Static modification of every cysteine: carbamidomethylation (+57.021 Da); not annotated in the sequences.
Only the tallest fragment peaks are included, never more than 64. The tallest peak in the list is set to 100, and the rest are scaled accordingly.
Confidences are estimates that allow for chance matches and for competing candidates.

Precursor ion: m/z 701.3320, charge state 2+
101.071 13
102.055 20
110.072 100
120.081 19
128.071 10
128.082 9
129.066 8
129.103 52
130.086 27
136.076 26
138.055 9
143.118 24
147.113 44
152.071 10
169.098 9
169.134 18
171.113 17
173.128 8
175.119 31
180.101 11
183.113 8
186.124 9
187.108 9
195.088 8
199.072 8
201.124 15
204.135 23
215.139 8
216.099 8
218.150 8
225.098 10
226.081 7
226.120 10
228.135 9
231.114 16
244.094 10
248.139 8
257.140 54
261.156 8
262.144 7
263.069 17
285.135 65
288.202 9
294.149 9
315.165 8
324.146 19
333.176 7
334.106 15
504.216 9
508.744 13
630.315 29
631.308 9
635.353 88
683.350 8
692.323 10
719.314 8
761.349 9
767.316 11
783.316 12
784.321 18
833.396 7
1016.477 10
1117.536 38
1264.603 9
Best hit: HFTHEDPLYSR, probability 0.99
Mods: none | Elemental formula: C63H88N18O19 | Theoretical neutral mass: 1400.6473 Da | Matched intensity: 43% | Backbone bonds with an ion: 5 of 10 | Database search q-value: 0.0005 | Source protein: Eukaryotic translation initiation factor 5B (iffb-1, G5EGT7) | Residues: 1029-1039 | Protein's organism: Caenorhabditis elegans | Neutral mass: 1400.649 Da | Stretches of unproven order: H4-D6, P7-S10
Peak labels:
  175.119 y1
  635.353 y5
  1016.477 y8
  508.744 y8²⁺
  1117.536 y9
  1264.603 y10
  285.135 b2
  767.316 b6
  257.140 a2
  692.323 precursor-H2O²⁺
  102.055 immonium E
  110.072 immonium H
  120.081 immonium F
  136.076 immonium Y

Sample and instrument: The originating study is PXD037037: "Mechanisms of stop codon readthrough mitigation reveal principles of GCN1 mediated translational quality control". The study's record names Caenorhabditis elegans and Homo sapiens. Digested with trypsin. Measured on Q Exactive HF (HCD).